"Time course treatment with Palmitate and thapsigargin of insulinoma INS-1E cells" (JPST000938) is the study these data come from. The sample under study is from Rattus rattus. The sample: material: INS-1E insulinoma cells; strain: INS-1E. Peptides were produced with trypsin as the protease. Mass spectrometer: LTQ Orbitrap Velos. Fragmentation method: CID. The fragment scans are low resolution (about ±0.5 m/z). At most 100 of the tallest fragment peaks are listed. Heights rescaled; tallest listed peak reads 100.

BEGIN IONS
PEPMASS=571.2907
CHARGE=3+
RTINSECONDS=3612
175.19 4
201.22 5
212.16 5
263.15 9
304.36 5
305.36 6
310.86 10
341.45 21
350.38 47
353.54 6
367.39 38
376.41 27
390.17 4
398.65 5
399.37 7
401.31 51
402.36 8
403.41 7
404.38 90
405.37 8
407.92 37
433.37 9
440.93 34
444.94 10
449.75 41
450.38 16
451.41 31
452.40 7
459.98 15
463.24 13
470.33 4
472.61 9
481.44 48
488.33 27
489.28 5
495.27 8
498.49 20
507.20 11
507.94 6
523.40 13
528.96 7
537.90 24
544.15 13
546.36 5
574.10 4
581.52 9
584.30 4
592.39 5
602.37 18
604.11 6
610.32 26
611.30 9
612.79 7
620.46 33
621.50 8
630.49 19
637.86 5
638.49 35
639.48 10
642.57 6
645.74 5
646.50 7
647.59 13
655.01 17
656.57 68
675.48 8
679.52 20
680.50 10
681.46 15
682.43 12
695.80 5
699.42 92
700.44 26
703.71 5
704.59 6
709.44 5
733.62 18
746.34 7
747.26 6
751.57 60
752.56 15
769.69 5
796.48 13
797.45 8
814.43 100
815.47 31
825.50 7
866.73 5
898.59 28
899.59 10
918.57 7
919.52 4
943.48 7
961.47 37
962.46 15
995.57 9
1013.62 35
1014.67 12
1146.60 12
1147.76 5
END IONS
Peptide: [iTRAQ8plex]-VFSLM[Oxidation]DPNSPER (high, 99%)
Mods: an iTRAQ 8-plex tag on the N-terminus and oxidation on M5
Monoisotopic mass: 1710.8554 Da
Error: -3.0 ppm
Intensity explained: 68%
Backbone bonds with an ion: 11 of 11
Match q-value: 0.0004
Observed mass: 1710.850 Da
Residues the ladder does not order: none
Marked peaks: 175.19: y1 | 304.36: y2 | 401.31: y3 | 201.22: y3^2 | 488.33: y4 | 602.37: y5 | 699.42: y6 | 350.38: y6^2 | 814.43: y7 | 407.92: y7^2 | 961.47: y8 | 481.44: y8^2 | 537.90: y9^2 | 581.52: y10^2 | 655.01: y11^2 | 404.38: b1 | 638.49: b3 | 751.57: b4 | 898.59: b5 | 1013.62: b6 | 507.20: b6^2 | 656.57: b9^2 | 470.33: y4-H2O | 584.30: y5-H2O | 341.45: y6-H2O^2 | 796.48: y7-H2O | 943.48: y8-H2O | 620.46: b3-H2O | 733.62: b4-H2O | 995.57: b6-H2O | 498.49: b6-H2O^2 | 647.59: b9-H2O^2 | 376.41: a1 | 523.40: a2 | 402.36: y3 13C | 405.37: b1 13C | 489.28: y4 13C | 621.50: b3-H2O 13C | 639.48: b3 13C | 700.44: y6 13C | 752.56: b4 13C | 797.45: y7-H2O 13C | 815.47: y7 13C | 899.59: b5 13C | 962.46: y8 13C | 1014.67: b6 13C